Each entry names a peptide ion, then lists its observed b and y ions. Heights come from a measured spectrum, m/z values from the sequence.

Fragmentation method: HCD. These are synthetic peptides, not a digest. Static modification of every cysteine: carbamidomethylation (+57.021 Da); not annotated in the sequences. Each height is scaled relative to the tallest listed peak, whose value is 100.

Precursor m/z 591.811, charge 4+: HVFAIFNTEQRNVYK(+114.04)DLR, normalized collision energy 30
175.119   8 [y_1]
237.135   35 [b_2]
288.203   68 [y_2]
384.203   13 [b_3]
403.230   10 [y_3]
404.719   6 [y_5^2+]
455.240   80 [b_4]
465.745   3 [b_8^2+]
512.602   5 [y_11^3+]
568.324   92 [b_5]
589.325   9 [y_8^2+]
594.296   10 [b_10^2+]
637.334   6 [y_14^3+]
645.368   27 [y_4]
653.355   40 [y_9^2+]
715.393   25 [b_6]
717.876   45 [y_10^2+]
729.368   9 [b_12^2+]
768.400   71 [y_11^2+]
778.902   7 [b_13^2+]
808.431   22 [y_5]
825.421   100 [y_12^2+]
829.436   8 [b_7]
898.956   32 [y_13^2+]
907.500   4 [y_6]
955.498   3 [y_14^2+]

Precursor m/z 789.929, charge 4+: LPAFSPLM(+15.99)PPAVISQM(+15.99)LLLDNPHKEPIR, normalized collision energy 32
175.119   13 [y_1]
211.144   29 [b_2]
282.181   7 [b_3]
385.256   25 [y_3]
390.230   9 [y_6^2+]
429.250   5 [b_4]
438.756   7 [y_7^2+]
495.778   9 [y_8^2+]
514.298   14 [y_4]
516.282   22 [b_5]
553.291   7 [y_9^2+]
602.989   7 [y_15^3+]
609.833   14 [y_10^2+]
613.334   14 [b_6]
640.684   3 [y_16^3+]
642.393   7 [y_5]
666.375   22 [y_11^2+]
697.386   3 [y_18^3+]
722.917   21 [y_12^2+]
726.419   55 [b_7]
729.737   11 [y_19^3+]
762.088   100 [y_20^3+]
779.452   5 [y_6]
796.435   22 [y_13^2+]
860.464   11 [y_14^2+]
873.454   71 [b_8]
876.505   13 [y_7]
881.806   3 [b_24^3+]
903.980   47 [y_15^2+]
960.522   29 [y_16^2+]
990.548   16 [y_8]
1010.056   13 [y_17^2+]
1045.575   9 [y_18^2+]
1067.559   3 [b_10]
1094.101   18 [y_19^2+]
1105.575   12 [y_9]
1138.597   12 [b_11]
1142.628   63 [y_20^2+]
1218.659   9 [y_10]
1237.665   13 [b_12]
1322.205   3 [b_24^2+]
1331.743   7 [y_11]
1350.749   3 [b_13]
1437.781   3 [b_14]
1444.827   4 [y_12]

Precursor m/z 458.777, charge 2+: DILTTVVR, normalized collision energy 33
175.119   33 [y_1]
229.118   33 [b_2]
274.187   4 [y_2]
373.256   6 [y_3]
474.303   30 [y_4]
575.351   75 [y_5]
688.435   100 [y_6]

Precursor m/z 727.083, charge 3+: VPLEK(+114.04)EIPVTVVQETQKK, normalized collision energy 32
147.113   18 [y_1]
197.128   34 [b_2]
275.208   12 [y_2]
310.213   6 [b_3]
381.211   6 [y_6^2+]
403.266   5 [y_3]
430.745   18 [y_7^2+]
439.255   12 [b_4]
462.263   4 [b_7^2+]
480.280   10 [y_8^2+]
504.314   23 [y_4]
510.790   16 [b_8^2+]
530.803   13 [y_9^2+]
560.324   8 [b_9^2+]
610.848   15 [b_10^2+]
628.864   25 [y_11^2+]
633.357   35 [y_5]
660.382   9 [b_11^2+]
681.393   11 [b_5]
761.415   64 [y_6]
810.436   40 [b_6]
860.484   100 [y_7]
870.996   6 [y_14^2+]
923.520   71 [b_7]
935.518   6 [y_15^2+]
959.552   46 [y_8]
992.060   6 [y_16^2+]
1020.572   12 [b_8]
1040.586   5 [y_17^2+]
1060.600   89 [y_9]
1119.641   11 [b_9]
1159.668   14 [y_10]
1220.688   12 [b_10]
1256.721   45 [y_11]
1369.805   4 [y_12]

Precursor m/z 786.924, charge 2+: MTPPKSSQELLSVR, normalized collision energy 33
175.119   3 [y_1]
233.095   2 [b_2]
361.219   2 [y_3]
573.828   4 [y_10^2+]
587.388   2 [y_5]
622.354   17 [y_11^2+]
670.880   100 [y_12^2+]
716.430   1 [y_6]
721.404   2 [y_13^2+]
844.489   1 [y_7]
931.521   3 [y_8]
1018.553   9 [y_9]
1146.648   3 [y_10]
1243.700   10 [y_11]
1340.753   4 [y_12]

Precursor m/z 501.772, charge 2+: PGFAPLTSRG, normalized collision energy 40
155.081   96 [b_2]
232.140   4 [y_2]
302.150   68 [b_3]
315.682   6 [y_6^2+]
319.172   7 [y_3]
373.187   9 [b_4]
420.220   15 [y_4]
533.304   11 [y_5]
630.357   100 [y_6]
684.372   4 [b_7]
701.394   29 [y_7]
848.462   19 [y_8]
905.484   39 [y_9]

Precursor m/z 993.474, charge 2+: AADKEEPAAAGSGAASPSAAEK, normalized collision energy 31
143.081   2 [b_2]
147.113   10 [y_1]
258.108   8 [b_3]
276.155   12 [y_2]
347.193   19 [y_3]
386.203   26 [b_4]
418.230   12 [y_4]
505.262   5 [y_5]
515.246   45 [b_5]
602.314   77 [y_6]
644.289   94 [b_6]
671.833   5 [y_16^2+]
689.346   33 [y_7]
741.341   19 [b_7]
760.384   18 [y_8]
812.378   11 [b_8]
831.421   7 [y_9]
864.924   12 [y_19^2+]
883.416   19 [b_9]
888.442   18 [y_10]
922.437   5 [y_20^2+]
954.453   19 [b_10]
975.474   15 [y_11]
1011.474   4 [b_11]
1032.496   38 [y_12]
1098.506   4 [b_12]
1103.533   33 [y_13]
1174.570   24 [y_14]
1226.565   4 [b_14]
1245.607   7 [y_15]
1297.602   4 [b_15]
1342.660   100 [y_16]
1384.634   10 [b_16]
1471.702   17 [y_17]
1600.745   7 [y_18]

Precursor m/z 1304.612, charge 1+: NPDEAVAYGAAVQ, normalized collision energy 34
147.076   13 [y_1]
212.103   20 [b_2]
246.145   13 [y_2]
317.182   3 [y_3]
327.130   11 [b_3]
388.219   2 [y_4]
445.241   1 [y_5]
456.173   51 [b_4]
527.210   100 [b_5]
626.278   47 [b_6]
697.315   24 [b_7]
860.378   4 [b_8]
917.400   5 [b_9]
988.437   5 [b_10]
1059.474   2 [b_11]

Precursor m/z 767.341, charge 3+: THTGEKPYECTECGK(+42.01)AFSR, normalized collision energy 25
239.114   36 [b_2]
262.151   5 [y_2]
340.162   7 [b_3]
409.219   4 [y_3]
434.211   7 [y_7^2+]
480.257   9 [y_4]
526.226   2 [b_5]
602.259   7 [b_10^2+]
629.271   5 [y_10^2+]
650.362   4 [y_5]
652.782   8 [b_11^2+]
654.321   2 [b_6]
693.792   1 [y_11^2+]
707.383   11 [y_6]
717.304   17 [b_12^2+]
797.319   9 [b_13^2+]
823.851   7 [y_13^2+]
867.414   20 [y_7]
887.898   5 [y_14^2+]
910.883   6 [b_15^2+]
946.401   5 [b_16^2+]
980.930   28 [y_16^2+]
996.457   9 [y_8]
1019.935   2 [b_17^2+]
1031.454   100 [y_17^2+]
1043.479   2 [b_9]
1097.504   8 [y_9]
1257.535   5 [y_10]
1386.578   3 [y_11]
1646.694   2 [y_13]

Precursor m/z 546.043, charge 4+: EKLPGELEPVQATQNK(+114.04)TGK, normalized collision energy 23
147.113   3 [y_1]
258.145   1 [b_2]
363.860   2 [y_9^3+]
371.229   3 [b_3]
384.219   4 [b_7^2+]
429.233   43 [y_11^3+]
445.738   4 [y_7^2+]
448.740   10 [b_8^2+]
472.248   3 [y_12^3+]
481.257   5 [y_8^2+]
497.266   4 [b_9^2+]
509.942   2 [y_13^3+]
545.286   16 [y_9^2+]
547.320   2 [y_4]
594.820   4 [y_10^2+]
604.315   4 [y_16^3+]
610.830   2 [b_11^2+]
643.347   100 [y_11^2+]
654.346   11 [b_6]
661.363   7 [y_5]
707.868   10 [y_12^2+]
760.901   2 [b_14^2+]
764.410   3 [y_13^2+]
767.430   6 [b_7]
789.421   3 [y_6]
890.469   4 [y_7]
896.472   15 [b_8]
961.506   3 [y_8]
962.510   2 [y_17^2+]

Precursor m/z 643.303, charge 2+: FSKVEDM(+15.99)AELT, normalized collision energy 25
120.066   25 [y_1]
233.150   58 [y_2]
235.108   7 [b_2]
362.192   3 [y_3]
363.203   7 [b_3]
427.192   14 [b_7^2+]
433.229   2 [y_4]
462.271   10 [b_4]
462.710   26 [b_8^2+]
527.232   100 [b_9^2+]
569.768   15 [y_10^2+]
580.265   1 [y_5]
583.774   30 [b_10^2+]
591.314   14 [b_5]
695.292   2 [y_6]
706.341   9 [b_6]
853.376   10 [b_7]
924.413   18 [b_8]
1051.498   3 [y_9]
1053.456   90 [b_9]
1138.530   3 [y_10]
1166.540   14 [b_10]

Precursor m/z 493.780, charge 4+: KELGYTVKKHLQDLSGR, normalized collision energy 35
175.119   86 [y_1]
232.140   14 [y_2]
258.145   9 [b_2]
319.172   74 [y_3]
371.229   9 [b_3]
394.563   5 [y_10^3+]
395.564   2 [b_10^3+]
427.586   7 [y_11^3+]
428.250   16 [b_4]
432.257   86 [y_4]
461.269   14 [y_12^3+]
463.246   60 [y_8^2+]
514.288   2 [b_13^3+]
515.623   14 [y_13^3+]
527.294   37 [y_9^2+]
534.630   33 [y_14^3+]
547.283   100 [y_5]
572.325   30 [y_15^3+]
591.341   67 [y_10^2+]
615.339   53 [y_16^3+]
640.875   30 [y_11^2+]
675.342   72 [y_6]
691.399   33 [y_12^2+]
692.361   12 [b_6]
772.931   5 [y_13^2+]
788.426   42 [y_7]
801.442   35 [y_14^2+]
925.485   40 [y_8]
1053.580   16 [y_9]

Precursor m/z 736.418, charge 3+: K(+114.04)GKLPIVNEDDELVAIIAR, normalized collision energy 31
175.119   12 [y_1]
246.156   12 [y_2]
319.703   6 [b_5^2+]
359.240   24 [y_3]
376.245   2 [b_6^2+]
425.779   4 [b_7^2+]
428.262   5 [b_3]
472.324   32 [y_4]
482.801   5 [b_8^2+]
541.346   36 [b_4]
543.361   100 [y_5]
547.322   7 [b_9^2+]
604.835   3 [b_10^2+]
638.398   4 [b_5]
642.430   93 [y_6]
662.349   8 [b_11^2+]
726.870   24 [b_12^2+]
751.482   41 [b_6]
755.514   42 [y_7]
783.412   12 [b_13^2+]
832.946   5 [b_14^2+]
833.954   3 [y_15^2+]
850.551   39 [b_7]
868.465   4 [b_15^2+]
884.556   18 [y_8]
964.594   9 [b_8]
999.583   23 [y_9]
1093.636   4 [b_9]
1114.610   26 [y_10]
1208.663   3 [b_10]
1243.653   10 [y_11]
1323.690   3 [b_11]
1357.696   12 [y_12]
1452.733   3 [b_12]